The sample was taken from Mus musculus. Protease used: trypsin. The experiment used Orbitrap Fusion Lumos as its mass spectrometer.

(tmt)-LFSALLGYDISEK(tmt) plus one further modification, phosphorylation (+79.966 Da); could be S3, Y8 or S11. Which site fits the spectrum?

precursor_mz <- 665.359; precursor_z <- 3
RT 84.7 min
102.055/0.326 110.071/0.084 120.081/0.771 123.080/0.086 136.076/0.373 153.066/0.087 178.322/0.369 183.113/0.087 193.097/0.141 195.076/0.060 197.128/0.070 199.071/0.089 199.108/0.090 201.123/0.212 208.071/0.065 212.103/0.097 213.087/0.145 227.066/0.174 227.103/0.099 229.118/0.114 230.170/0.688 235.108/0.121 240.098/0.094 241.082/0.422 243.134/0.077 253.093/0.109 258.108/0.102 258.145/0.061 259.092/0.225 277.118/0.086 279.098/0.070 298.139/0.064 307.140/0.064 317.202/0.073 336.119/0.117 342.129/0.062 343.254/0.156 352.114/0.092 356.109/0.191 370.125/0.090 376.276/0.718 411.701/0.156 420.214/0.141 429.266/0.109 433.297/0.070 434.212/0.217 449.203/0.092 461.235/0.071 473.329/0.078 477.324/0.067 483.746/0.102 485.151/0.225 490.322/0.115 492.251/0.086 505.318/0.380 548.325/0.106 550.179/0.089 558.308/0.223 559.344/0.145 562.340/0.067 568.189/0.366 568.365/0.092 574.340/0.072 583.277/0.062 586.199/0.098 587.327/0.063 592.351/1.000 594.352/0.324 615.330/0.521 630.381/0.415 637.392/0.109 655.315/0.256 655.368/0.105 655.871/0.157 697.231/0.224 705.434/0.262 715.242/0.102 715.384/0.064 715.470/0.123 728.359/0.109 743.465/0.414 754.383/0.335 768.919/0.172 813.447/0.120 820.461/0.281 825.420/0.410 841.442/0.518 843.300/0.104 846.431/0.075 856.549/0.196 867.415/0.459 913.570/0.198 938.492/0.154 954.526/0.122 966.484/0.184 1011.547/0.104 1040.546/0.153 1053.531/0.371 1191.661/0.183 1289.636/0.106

(tmt)-LFS(ph)ALLGYDISEK(tmt), modified at S3. b5 at 841.442, b6 at 954.526 and y7 at 1040.546: consistent with S3, not with Y8. Evidence: y3 at 592.351, y5 at 820.461 and b5 at 841.442. Fits S3. Does not fit S11.

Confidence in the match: very strong, 99%
Ions assigned:
376.276: y1
505.318: y2
592.351: y3
705.434: y4
820.461: y5
1040.546: y7
343.254: b1
490.322: b2
728.359: b4
841.442: b5
954.526: b6
1011.547: b7
1289.636: b9
574.340: y3-H2O
559.344: b3-H3PO4
630.381: b4-H3PO4
743.465: b5-H3PO4
856.549: b6-H3PO4
913.570: b7-H3PO4
1191.661: b9-H3PO4
813.447: a5
336.119: internal GYD
449.203: internal LGYD
102.055: E immonium
120.081: F immonium
136.076: Y immonium
230.170: cleaved tag